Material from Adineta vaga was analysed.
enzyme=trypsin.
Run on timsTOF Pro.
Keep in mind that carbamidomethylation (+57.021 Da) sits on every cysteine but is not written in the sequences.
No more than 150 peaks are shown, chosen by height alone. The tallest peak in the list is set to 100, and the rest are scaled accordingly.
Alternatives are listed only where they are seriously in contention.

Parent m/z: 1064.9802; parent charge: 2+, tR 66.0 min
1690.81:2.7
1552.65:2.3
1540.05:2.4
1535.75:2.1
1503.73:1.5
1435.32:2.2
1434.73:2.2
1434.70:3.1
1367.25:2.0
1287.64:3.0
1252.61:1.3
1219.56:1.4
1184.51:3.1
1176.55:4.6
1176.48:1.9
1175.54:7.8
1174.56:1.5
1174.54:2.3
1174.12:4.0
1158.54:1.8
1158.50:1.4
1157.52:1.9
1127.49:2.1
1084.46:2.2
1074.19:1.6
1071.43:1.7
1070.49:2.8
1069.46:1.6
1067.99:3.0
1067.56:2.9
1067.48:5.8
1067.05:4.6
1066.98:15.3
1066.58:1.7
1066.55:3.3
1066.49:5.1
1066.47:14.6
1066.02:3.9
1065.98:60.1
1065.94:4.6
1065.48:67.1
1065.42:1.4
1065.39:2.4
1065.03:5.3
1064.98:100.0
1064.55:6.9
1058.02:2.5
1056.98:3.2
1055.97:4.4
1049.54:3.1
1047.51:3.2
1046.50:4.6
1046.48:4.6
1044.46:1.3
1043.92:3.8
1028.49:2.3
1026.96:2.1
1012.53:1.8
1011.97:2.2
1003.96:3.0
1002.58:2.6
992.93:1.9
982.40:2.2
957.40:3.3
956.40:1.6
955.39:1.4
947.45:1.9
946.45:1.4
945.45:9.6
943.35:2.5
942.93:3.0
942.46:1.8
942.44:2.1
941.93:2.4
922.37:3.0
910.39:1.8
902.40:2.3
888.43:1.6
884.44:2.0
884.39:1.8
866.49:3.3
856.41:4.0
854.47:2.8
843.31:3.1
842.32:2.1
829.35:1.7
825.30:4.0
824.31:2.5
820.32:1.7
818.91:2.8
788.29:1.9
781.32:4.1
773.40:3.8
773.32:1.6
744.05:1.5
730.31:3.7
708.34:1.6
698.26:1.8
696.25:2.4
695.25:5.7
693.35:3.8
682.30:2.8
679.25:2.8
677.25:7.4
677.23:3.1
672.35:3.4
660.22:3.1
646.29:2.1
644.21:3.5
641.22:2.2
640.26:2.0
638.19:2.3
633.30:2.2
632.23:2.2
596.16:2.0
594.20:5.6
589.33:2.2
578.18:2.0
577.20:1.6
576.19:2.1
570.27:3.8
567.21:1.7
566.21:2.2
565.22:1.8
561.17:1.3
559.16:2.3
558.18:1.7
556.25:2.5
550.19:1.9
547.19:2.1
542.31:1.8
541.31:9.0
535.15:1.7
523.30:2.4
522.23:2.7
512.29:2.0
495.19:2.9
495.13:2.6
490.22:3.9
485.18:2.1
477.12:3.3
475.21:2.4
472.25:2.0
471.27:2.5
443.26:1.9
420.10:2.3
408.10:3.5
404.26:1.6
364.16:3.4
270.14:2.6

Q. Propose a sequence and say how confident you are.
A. SCCSVTFLQTGDTMHSVAK
ID confidence: 0.99
Also possible: none

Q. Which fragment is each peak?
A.
- 1064.98: precursor^2
- 945.45: y9
- 541.31: y5
- 695.25: b6
- 594.20: b5
- 1046.48: y10
- 1055.97: precursor-H2O^2
- 773.40: y7
- 408.10: b3
- 672.35: y6
- 477.12: b4-H2O
- 1434.70: y13
- 1184.51: b10
- 1287.64: y12
- 495.13: b4
- 824.31: b7-H2O
- 523.30: y5-H2O
- 696.25: b6+i
- 1028.49: y10-H2O
- 566.21: a5
- 485.18: internal-DTMH
- 576.19: b5-H2O
- 1535.75: y14
- 842.32: b7
- 1157.52: y11-NH3
- 567.21: a5+i
- 956.40: b17^2
- 404.26: y4
- 888.43: y8
- 1174.56: y11
- 946.45: y9+i

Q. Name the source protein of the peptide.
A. methylmalonate-semialdehyde dehydrogenase (CoA acylating) (EDS130_LOCUS1199, A0A813N878, Adineta ricciae), residues 145 to 163.